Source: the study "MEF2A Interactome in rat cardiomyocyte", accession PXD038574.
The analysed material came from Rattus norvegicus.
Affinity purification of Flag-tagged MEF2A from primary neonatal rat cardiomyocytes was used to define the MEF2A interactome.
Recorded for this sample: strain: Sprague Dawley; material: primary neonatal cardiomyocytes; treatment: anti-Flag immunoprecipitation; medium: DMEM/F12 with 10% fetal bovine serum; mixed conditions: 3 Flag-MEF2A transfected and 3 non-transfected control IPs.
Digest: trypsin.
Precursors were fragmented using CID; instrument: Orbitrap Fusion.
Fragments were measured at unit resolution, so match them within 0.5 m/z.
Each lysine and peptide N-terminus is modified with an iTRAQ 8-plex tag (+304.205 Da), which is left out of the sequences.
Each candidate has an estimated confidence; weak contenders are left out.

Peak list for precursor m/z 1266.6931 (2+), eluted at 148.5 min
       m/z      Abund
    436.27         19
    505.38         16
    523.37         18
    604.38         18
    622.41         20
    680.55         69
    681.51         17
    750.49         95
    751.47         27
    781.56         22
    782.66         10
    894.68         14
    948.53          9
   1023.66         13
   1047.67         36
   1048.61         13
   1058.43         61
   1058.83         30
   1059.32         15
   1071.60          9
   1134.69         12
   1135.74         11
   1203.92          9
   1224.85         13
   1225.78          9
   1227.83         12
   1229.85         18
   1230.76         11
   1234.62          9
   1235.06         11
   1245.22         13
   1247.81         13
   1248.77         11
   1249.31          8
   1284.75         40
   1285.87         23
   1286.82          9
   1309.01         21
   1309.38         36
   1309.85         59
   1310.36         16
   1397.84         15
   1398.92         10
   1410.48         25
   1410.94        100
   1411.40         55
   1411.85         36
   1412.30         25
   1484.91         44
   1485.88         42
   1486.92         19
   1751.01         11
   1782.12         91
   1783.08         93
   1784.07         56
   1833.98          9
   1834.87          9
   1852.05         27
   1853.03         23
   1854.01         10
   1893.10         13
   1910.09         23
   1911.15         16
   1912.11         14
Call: MSVQPTVSLGGFEITPPVVLR via the M+1 peak
Match confidence: very likely, 90%
Next best: none found
Molecular formula: C108[13C]7H191N28[15N]O32S | Monoisotopic mass: 2530.4136 Da | Intensity explained: 58% | Cleavages seen: 13 of 20 | From protein: Nucleophosmin (Npm1, P13084) | Position in protein: 81-101 | Precursor neutral mass: 2531.372 Da (M+1 peak) | Order not fixed by the main ion series: P5-T6, G11-F12, P16-R21
Peak identities: 436.27 b1, 505.38 b2-H2O, 523.37 b2, 604.38 b3-H2O, 622.41 b3, 680.55 y6, 681.51 y6 isotope, 750.49 b4, 751.47 b4 isotope, 781.56 y7, 782.66 y7 isotope, 894.68 y8, 948.53 b6, 1023.66 y9, 1047.67 b7, 1048.61 b7 isotope, 1134.69 b8, 1227.83 y11, 1229.85 b9-H2O, 1247.81 b9, 1248.77 b9 isotope, 1284.75 y12, 1285.87 y12 isotope, 1397.84 y13, 1398.92 y13 isotope, 1484.91 y14, 1485.88 y14 isotope, 1751.01 b14, 1782.12 y17, 1783.08 y17 isotope, 1833.98 b15-H2O, 1834.87 b15-H2O isotope, 1852.05 b15, 1853.03 b15 isotope, 1893.10 y18-NH3, 1910.09 y18, 1911.15 y18 isotope